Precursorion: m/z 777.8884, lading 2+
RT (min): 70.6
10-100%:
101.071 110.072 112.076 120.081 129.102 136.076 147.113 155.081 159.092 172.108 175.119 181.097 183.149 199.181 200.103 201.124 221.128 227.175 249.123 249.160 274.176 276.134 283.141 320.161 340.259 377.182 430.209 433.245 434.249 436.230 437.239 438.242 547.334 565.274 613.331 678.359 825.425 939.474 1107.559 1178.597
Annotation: {"imm(Q)": 101.071, "imm(F)": 120.081, "y1": 175.119, "a2": 221.128, "b2": 249.123, "int(PAN)": 283.141, "b3": 377.182, "b4-18": 430.209, "y3": 436.230, "y4": 565.274, "y5": 678.359, "y6": 825.425, "y7": 939.474, "y9": 1107.559, "y10": 1178.597}
Candidates: {"TFQAPANFIENFR": 0.99}
Chemical formula: C72H103N19O20
Mass error: -0.3 ppm
Explained intensity: 46%
Cleavages seen: 9 of 12
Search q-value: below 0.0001
Measured neutral mass: 1553.762 Da
Stretches of unproven order: T1-F2, P5-A6, N11-F12

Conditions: Sample species: Drosophila melanogaster. Digestion protease: trypsin. Fragment spectra were generated by HCD and measured on Q Exactive.